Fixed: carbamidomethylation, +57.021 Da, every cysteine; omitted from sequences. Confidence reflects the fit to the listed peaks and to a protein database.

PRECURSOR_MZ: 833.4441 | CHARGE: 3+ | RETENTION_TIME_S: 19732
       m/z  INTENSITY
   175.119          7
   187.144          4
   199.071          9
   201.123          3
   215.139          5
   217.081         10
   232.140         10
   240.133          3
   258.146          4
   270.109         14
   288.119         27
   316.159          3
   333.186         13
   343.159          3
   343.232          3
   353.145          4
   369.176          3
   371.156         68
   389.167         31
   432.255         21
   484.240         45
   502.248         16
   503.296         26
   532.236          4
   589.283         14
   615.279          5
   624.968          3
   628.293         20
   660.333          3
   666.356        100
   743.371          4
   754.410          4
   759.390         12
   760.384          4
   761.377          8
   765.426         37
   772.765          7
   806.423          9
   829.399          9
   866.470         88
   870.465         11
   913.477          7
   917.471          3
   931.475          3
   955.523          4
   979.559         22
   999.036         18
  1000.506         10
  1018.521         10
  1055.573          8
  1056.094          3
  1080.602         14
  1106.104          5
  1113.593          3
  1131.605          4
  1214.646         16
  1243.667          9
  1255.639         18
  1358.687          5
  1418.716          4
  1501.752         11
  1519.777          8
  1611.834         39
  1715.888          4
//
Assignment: (+27.99)-STATISGLKPGVDYTITVYAVTGR
ID confidence: 85%
Other candidates: other (15%)
Modifications: formylation on the N-terminus | Share of listed intensity explained: 88% | Backbone bonds with an ion: 19 of 23 | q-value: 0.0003 | Source protein: Fibronectin (FN1, P02751) | Position in protein: 1592-1615 | Taxon: Homo sapiens | Neutral mass: 2497.310 Da
Peak identities: {"175.12": "y1", "187.14": "internal TI-CO", "199.07": "b2-H2O", "201.12": "internal IS", "215.14": "internal TI", "217.08": "b2", "232.14": "y2", "240.13": "internal ISG-H2O", "258.15": "internal ISG", "270.11": "b3-H2O", "288.12": "b3", "316.16": "y3-NH3", "333.19": "y3", "369.18": "internal PGVD", "371.16": "b4-H2O", "389.17": "b4", "432.26": "y4", "484.24": "b5-H2O", "502.25": "b5", "503.30": "y5", "532.24": "internal PGVDY", "589.28": "b6", "628.29": "b7-H2O", "666.36": "y6", "759.39": "b8", "760.38": "b15^2", "765.43": "y7", "806.42": "y15^2", "866.47": "y8", "870.47": "y16^2", "955.52": "y18^2", "979.56": "y9", "999.04": "y19^2", "1055.57": "y20^2", "1080.60": "y10", "1106.10": "y21^2", "1243.67": "y11", "1255.64": "b13", "1358.69": "y12", "1418.72": "b14", "1501.75": "b15-H2O", "1519.78": "b15", "1611.83": "y15", "1715.89": "b17-H2O"}

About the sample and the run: The sample is from Homo sapiens. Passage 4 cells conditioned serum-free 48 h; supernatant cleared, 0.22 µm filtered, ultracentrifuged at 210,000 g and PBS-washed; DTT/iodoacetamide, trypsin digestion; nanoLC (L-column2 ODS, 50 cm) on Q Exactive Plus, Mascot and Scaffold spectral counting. Proteolysis was carried out with trypsin.